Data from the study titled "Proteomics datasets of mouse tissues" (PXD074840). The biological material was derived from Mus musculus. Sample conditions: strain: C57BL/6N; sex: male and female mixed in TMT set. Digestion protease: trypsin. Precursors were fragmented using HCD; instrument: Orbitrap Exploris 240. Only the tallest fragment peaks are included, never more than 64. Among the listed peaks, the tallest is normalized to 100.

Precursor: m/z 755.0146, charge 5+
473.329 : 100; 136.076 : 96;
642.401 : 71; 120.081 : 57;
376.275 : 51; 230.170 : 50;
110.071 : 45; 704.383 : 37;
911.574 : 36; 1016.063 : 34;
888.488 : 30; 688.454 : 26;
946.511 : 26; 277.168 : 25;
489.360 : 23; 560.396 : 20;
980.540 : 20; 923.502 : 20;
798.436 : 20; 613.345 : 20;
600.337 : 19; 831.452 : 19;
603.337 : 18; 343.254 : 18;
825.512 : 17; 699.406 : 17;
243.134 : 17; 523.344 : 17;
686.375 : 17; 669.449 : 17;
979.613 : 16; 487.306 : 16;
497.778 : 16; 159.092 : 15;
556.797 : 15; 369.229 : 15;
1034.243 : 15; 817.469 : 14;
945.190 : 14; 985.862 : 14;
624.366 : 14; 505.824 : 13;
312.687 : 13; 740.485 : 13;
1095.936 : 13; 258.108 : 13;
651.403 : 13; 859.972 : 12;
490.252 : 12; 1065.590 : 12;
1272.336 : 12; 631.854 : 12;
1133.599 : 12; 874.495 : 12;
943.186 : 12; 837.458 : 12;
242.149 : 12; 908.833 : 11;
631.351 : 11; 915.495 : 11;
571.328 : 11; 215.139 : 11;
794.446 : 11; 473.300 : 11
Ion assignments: 376.28 = y1; 489.36 = y2; 560.40 = y3; 688.45 = y4; 825.51 = y5; 613.35 = y9(2+); 798.44 = y12(2+); 794.45 = y17(3+); 837.46 = y18(3+); 908.83 = y20(3+); 490.25 = b2; 603.34 = b3; 704.38 = b4; 817.47 = b5; 946.51 = b6; 874.50 = b11(2+); 686.38 = b4-H2O; 110.07 = imm. H; 230.17 = intact tag
Best hit: (tmt)-EMITLETTLEK(tmt)LEGELQEANQSHQALK(tmt) [99%]
Formula: C155[13C]12H279N38[15N]3O54S; Theoretical neutral mass: 3770.0380 Da; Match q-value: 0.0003